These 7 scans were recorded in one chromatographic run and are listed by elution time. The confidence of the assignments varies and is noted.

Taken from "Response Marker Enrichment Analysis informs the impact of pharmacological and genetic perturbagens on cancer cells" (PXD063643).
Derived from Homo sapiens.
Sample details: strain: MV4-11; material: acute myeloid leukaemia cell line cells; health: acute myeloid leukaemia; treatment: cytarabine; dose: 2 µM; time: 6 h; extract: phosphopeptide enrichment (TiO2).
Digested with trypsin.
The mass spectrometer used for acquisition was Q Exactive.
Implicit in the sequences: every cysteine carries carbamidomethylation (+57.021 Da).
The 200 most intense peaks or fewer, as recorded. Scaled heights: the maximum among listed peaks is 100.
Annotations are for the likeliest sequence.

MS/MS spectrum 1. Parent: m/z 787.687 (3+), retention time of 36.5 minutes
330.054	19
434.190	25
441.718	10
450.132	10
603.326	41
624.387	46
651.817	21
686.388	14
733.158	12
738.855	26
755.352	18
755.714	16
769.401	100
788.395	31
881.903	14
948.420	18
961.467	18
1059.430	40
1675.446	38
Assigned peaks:
m/z 603.326: y5
m/z 434.190: y7^2
m/z 651.817: y11^2
m/z 1059.430: b8
m/z 769.401: y7-H3PO4
m/z 961.467: b8-H3PO4
Rank 1: LQQQHS[Phospho]EQPPLQPS[Phospho]PVMTR - 60%

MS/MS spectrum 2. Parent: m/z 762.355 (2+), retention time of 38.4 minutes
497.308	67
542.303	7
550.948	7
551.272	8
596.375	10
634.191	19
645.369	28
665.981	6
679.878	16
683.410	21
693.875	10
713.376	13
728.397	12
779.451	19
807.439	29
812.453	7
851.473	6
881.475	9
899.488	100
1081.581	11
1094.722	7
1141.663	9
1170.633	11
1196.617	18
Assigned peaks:
m/z 497.308: y5
m/z 596.375: y6
m/z 683.410: y7
m/z 812.453: y8
m/z 899.488: y9
m/z 881.475: y9-H2O
m/z 1081.581: y11-H3PO4
m/z 1196.617: y12-H3PO4
m/z 713.376: precursor-H3PO4^2
Rank 1: SAADS[Phospho]ISESVPVGPK - 90% / S[Phospho]AADSISESVPVGPK - 5%
Elemental formula: C61H103N16O27P
Matched intensity: 57%
Cleavages seen: 5 of 14
Protein: Ubiquitin carboxyl-terminal hydrolase 5 (USP5, P45974)
Protein positions: 779-793
Order not shown by the fragments: S1-I6, P11-K15

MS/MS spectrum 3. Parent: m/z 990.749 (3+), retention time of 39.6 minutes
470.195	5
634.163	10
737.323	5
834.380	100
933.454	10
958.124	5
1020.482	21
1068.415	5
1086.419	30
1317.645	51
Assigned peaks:
m/z 737.323: y7
m/z 834.380: y8
m/z 933.454: y9
m/z 1020.482: y10
m/z 1317.645: y13
m/z 1086.419: b11-H3PO4
m/z 470.195: internal PGNSN
Rank 1: S[Phospho]PISDNSGCDAPGNSNPSLSVPSSAESEK - 40% / SPISDNS[Phospho]GCDAPGNSNPSLSVPSSAESEK - 10% / SPIS[Phospho]DNSGCDAPGNSNPSLSVPSSAESEK - 10%

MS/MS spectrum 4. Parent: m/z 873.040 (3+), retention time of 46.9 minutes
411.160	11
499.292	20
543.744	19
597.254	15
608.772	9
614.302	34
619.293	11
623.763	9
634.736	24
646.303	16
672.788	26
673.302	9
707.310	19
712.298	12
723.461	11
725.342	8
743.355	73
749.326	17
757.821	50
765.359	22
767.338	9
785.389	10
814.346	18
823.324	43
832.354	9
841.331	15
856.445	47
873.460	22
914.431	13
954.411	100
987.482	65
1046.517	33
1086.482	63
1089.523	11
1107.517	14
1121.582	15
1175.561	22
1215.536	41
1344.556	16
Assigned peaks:
m/z 411.160: y3
m/z 597.254: y5
m/z 712.298: y6
m/z 841.331: y7
m/z 954.411: y8
m/z 785.389: b7
m/z 914.431: b8
m/z 1086.482: b10
m/z 543.744: b10^2
m/z 1215.536: b11
m/z 1344.556: b12
m/z 672.788: b12^2
m/z 832.354: b15^2
m/z 499.292: y5-H3PO4
m/z 614.302: y6-H3PO4
m/z 743.355: y7-H3PO4
m/z 823.324: y7-H2O
m/z 856.445: y8-H3PO4
m/z 987.482: y9-H3PO4
m/z 1175.561: y11-H3PO4
m/z 707.310: b13-H2O^2
m/z 757.821: b14-H2O^2
Rank 1: SKDHFGLEGDEESTMLEDSVS[Phospho]PK - 95%
Elemental formula: C106H166N27O46PS
Matched intensity: 74%
Cleavages seen: 10 of 22
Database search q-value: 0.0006
Protein: Talin-1 (TLN1, Q9Y490)
Protein positions: 405-427
Order not shown by the fragments: S1-L7, G9-D10, S13-M15, S19-V20, S21-K23

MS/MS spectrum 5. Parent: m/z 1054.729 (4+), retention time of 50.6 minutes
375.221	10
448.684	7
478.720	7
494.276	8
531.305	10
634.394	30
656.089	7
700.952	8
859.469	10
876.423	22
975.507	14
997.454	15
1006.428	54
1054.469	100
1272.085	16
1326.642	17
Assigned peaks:
m/z 375.221: y3
m/z 531.305: y5
m/z 876.423: y8
m/z 975.507: y9
m/z 859.469: b8
Rank 1: FKVQGEAVSNIQENTQT[Phospho]PTVQEESEEEEVDETGVEVK - 25% / FKVQGEAVSNIQENTQTPTVQEES[Phospho]EEEEVDETGVEVK - 10% / FKVQGEAVS[Phospho]NIQENTQTPTVQEESEEEEVDETGVEVK - 10% / FKVQGEAVSNIQENT[Phospho]QTPTVQEESEEEEVDETGVEVK - 5%

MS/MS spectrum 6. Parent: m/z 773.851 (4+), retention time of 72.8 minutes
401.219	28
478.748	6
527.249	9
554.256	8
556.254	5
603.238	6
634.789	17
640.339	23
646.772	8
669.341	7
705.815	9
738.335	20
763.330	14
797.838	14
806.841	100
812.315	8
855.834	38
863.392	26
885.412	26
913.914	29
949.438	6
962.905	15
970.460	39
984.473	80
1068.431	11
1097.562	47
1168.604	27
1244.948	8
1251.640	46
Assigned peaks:
m/z 401.219: y3
m/z 1068.431: y9
m/z 646.772: y11^2
m/z 812.315: y14^2
m/z 855.834: y15^2
m/z 962.905: y17^2
m/z 738.335: b7
m/z 885.412: b8
m/z 984.473: b9
m/z 1097.562: b10
m/z 1168.604: b11
m/z 527.249: y5-H3PO4
m/z 640.339: y6-H3PO4
m/z 970.460: y9-H3PO4
m/z 554.256: y10-H3PO4^2
m/z 705.815: y13-H3PO4^2
m/z 763.330: y14-H3PO4^2
m/z 806.841: y15-H3PO4^2
m/z 863.392: y16-H3PO4^2
m/z 913.914: y17-H3PO4^2
m/z 949.438: y18-H3PO4^2
m/z 1251.640: b12-H2O
Rank 1: DSLLDGHFVLATLSDTDSHSQDLGS[Phospho]PER - 99%
Elemental formula: C127H199N36O52P
Matched intensity: 91%
Cleavages seen: 10 of 27
Protein: Cell cycle checkpoint control protein RAD9A (RAD9A, Q99638)
Protein positions: 253-280
Order not shown by the fragments: D1-H7, T12-L13, D15-D17, S18-H19, S20-S25, P26-R28

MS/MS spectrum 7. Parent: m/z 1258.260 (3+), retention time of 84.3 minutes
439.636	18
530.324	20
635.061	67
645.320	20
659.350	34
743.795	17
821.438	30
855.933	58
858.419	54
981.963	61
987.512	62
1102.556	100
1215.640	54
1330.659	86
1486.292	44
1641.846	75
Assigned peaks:
m/z 659.350: y5
m/z 987.512: y8
m/z 1102.556: y9
m/z 1215.640: y10
m/z 1330.659: y11
m/z 1641.846: y14
m/z 821.438: y14^2
m/z 981.963: y17^2
m/z 855.933: y15-H3PO4^2
Rank 1: FPGDQVVNGAGPELSTGPSPGS[Phospho]PTLDIDQSIEQLNR - 55%